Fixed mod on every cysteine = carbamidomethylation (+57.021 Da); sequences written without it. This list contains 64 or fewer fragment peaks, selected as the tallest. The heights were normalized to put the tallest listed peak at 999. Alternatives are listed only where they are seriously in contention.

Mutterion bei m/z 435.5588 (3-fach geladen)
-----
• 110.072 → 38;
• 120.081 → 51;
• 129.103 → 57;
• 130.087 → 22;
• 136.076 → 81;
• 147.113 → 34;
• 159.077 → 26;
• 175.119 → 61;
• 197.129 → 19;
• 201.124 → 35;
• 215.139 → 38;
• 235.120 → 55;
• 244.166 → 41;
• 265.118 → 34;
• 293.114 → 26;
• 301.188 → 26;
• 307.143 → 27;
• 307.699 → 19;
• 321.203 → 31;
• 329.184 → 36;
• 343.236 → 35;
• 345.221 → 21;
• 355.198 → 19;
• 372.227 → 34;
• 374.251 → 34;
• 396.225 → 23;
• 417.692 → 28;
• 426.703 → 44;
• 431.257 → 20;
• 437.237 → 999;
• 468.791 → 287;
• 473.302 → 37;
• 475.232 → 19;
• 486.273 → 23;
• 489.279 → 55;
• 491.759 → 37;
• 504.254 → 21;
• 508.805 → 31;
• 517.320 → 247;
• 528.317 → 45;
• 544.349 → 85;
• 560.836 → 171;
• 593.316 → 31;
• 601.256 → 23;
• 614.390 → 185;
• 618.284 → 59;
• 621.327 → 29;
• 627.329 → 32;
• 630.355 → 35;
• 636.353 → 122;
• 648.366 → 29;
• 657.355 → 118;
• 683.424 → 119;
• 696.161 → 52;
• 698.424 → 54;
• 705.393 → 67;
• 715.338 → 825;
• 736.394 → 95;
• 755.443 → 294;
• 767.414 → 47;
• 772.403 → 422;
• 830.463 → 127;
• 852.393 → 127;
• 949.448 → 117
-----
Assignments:
175.119 → y1
618.284 → y5
715.338 → y6
852.393 → y7
426.703 → y7^2
949.448 → y8
475.232 → y8^2
601.256 → y5-NH3
417.692 → y7-H2O^2
215.139 → a2
110.072 → Imm-H
ID: IELPHPNEEAR (0.99)
Modified residues: none
Molecular formula: C56H89N17O19
Monoisotopic mass: 1303.6521 Da
Precursor error: +1.9 ppm
Intensity explained: 23%
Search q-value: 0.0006
Species: Toxoplasma gondii
Order not fixed by the main ion series: I1-L3, N7-A10
Probably mixed in: LGGPALNVK, charge 2, m/z 434.77; its peaks: y1 147.113, b5 396.225, y5 544.349, y7 698.424, y8 755.443

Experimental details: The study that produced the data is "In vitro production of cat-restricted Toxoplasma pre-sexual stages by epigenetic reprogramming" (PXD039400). Species listed for the study: Homo sapiens and Toxoplasma gondii RH. Sample details: strain: RH AP2XII-1 mAID / AP2XI-2 mAID; material: infected human foreskin fibroblast cells; genotype: AP2XII-1 and AP2XI-2 conditional double knockdown (auxin-inducible degron); treatment: indole-3-acetic acid (AP2 depletion); time: 48 h; medium: DMEM with 10% fetal bovine serum. Digestion of the proteins employed trypsin. For these measurements the instrument was Q Exactive HF.